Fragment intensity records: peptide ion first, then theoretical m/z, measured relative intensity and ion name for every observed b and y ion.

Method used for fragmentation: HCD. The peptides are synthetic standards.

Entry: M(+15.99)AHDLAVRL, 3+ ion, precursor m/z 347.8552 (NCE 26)
132.102|27% y1
229.658|5% y4++
288.203|20% y2
387.271|79% y3
412.243|7% y7++
447.761|6% y8++
458.309|100% y4
471.166|11% b4
571.393|7% y5
584.250|5% b5
686.420|12% y6

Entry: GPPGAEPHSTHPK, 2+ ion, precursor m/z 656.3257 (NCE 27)
155.081|46% b2
244.166|43% y2
380.193|12% b5
509.235|29% b6
569.304|8% y5
579.289|42% y11++
627.815|14% y12++
743.347|7% b8
803.416|54% y7
931.427|7% b10
932.458|20% y8
1003.496|7% y9
1060.517|22% y10
1068.486|36% b11
1157.570|100% y11

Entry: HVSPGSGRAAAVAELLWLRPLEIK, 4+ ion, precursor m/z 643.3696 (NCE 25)
147.113|15% y1
237.135|63% b2
260.197|54% y2
324.167|8% b3
389.701|2% b8++
545.791|2% b12++
568.306|2% b17+++
581.310|4% b13++
599.376|4% y5
645.831|16% b14++
658.034|8% b19+++
702.373|9% b15++
749.771|19% y21+++
758.915|7% b16++
771.094|65% b22+++
778.781|100% y22+++
808.789|8% b23+++
811.804|24% y23+++
1156.137|3% b22++

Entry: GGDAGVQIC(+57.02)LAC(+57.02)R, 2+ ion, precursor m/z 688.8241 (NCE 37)
115.050|6% b2
175.119|22% y1
230.077|49% b3
301.114|5% b4
335.150|14% y2
358.136|20% b5
406.187|20% y3
457.204|9% b6
519.271|25% y4
679.301|71% y5
792.385|70% y6
920.444|100% y7
1019.513|20% y8
1076.534|50% y9
1147.571|5% y10

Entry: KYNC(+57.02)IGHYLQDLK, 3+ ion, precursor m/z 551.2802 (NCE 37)
136.074|66% Imm-Y
147.113|90% y1
260.197|100% y2
292.166|3% b2
375.224|17% y3
406.208|4% b3
437.205|41% b7++
458.748|5% y7++
503.282|13% y4
518.737|25% b8++
566.239|5% b4
575.279|9% b9++
616.366|33% y5
623.816|4% y10++
679.323|8% b5
680.838|10% y11++
696.822|11% b11++
736.345|15% b6
762.369|3% y12++
779.430|27% y6
873.404|31% b7
916.489|11% y7
973.510|26% y8
1036.467|5% b8
1086.594|8% y9
1149.551|5% b9

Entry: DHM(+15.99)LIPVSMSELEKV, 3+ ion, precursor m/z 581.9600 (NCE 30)
118.086|21% y1
188.116|2% y3++
246.181|16% y2
253.093|6% b2
313.652|9% b5++
352.695|1% y6++
362.178|26% b6++
375.224|8% y3
400.129|15% b3
411.713|2% b7++
418.215|3% y7++
455.229|3% b8++
461.731|1% y8++
488.308|9% y4
511.265|2% y9++
513.213|59% b4
559.792|22% y10++
617.350|10% y5
626.297|100% b5
704.383|34% y6
723.349|2% b6
822.418|9% b7
835.423|12% y7
909.450|5% b8
922.455|47% y8
1021.523|4% y9
1118.576|11% y10